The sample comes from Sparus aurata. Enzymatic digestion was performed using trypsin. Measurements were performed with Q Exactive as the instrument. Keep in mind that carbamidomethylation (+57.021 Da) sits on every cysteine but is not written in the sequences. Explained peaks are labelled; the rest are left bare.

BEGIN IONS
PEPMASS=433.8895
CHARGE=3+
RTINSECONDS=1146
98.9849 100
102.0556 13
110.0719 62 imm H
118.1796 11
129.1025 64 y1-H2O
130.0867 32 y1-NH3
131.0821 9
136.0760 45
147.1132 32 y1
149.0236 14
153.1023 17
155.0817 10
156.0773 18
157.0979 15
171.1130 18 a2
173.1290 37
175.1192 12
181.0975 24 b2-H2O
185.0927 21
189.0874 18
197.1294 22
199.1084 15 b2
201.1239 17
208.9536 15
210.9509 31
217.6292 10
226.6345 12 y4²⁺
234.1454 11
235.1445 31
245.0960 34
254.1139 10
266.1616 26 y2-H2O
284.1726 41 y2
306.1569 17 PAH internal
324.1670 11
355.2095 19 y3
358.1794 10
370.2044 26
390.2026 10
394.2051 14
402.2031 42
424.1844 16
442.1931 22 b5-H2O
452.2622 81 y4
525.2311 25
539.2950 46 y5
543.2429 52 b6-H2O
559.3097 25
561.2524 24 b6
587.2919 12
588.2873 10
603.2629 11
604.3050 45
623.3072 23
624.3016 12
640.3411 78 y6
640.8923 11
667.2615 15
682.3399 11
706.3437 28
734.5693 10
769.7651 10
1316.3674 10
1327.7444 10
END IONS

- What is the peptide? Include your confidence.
  TPSSSTVTSPAHK, 98%